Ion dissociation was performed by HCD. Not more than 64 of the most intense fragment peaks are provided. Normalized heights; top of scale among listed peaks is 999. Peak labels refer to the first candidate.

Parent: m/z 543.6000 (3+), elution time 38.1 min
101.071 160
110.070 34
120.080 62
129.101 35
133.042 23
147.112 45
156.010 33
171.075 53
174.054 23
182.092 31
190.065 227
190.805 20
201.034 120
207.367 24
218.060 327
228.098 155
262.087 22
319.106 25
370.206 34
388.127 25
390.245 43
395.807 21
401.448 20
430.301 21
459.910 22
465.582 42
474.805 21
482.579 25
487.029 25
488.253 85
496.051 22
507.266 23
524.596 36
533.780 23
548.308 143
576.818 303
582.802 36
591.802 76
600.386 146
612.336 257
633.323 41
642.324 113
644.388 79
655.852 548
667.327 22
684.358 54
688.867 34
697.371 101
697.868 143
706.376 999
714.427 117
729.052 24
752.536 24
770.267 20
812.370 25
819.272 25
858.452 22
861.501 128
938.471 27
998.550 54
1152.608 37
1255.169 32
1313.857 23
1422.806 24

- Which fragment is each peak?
  y1	147.11
y3	390.25
y5	600.39
y6	714.43
y7	861.50
y8	998.55
y9++	548.31
y10++	576.82
y11++	612.34
y12++	655.85
y13++	706.38
y14+++	524.60
b2	218.06
b3	319.11
y1-H2O	129.10
y13-H2O++	697.37
y13-NH3++	697.87
b4-H2O	388.13
a2	190.07
int. C(+57.02)T	262.09
immonium H	110.07
immonium F	120.08
immonium C(cam)	133.04

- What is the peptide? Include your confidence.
    GC(+57.02)TSAGPHFNPLSRK (very likely, 90%)